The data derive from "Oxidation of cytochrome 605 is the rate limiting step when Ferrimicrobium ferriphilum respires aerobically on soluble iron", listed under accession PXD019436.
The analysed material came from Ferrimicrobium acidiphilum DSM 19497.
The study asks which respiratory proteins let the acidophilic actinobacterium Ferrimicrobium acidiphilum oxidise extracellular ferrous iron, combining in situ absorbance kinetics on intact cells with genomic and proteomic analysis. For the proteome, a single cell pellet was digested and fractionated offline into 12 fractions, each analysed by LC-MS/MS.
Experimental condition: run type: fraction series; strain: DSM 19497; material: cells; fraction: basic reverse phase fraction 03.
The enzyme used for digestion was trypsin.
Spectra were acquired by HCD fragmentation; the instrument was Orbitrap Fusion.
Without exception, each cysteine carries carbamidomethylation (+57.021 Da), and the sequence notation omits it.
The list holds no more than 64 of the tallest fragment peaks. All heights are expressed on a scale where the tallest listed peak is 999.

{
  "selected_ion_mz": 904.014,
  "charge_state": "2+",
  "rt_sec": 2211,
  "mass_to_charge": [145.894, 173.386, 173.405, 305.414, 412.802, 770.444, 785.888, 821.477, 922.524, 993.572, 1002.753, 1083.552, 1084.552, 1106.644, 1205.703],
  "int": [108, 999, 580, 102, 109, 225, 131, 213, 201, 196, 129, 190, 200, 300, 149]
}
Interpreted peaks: [(821.477, "y7"), (922.524, "y8 +T"), (1106.644, "y10 +IA"), (1205.703, "y11 +V")]
First choice: QVTTATVIATPSTLYIK (confidence 0.90)
Calculated monoisotopic mass: 1806.0139 Da
Protein match: Uncharacterized protein (FEAC_15850, A0A0D8FU46)
Species: Ferrimicrobium acidiphilum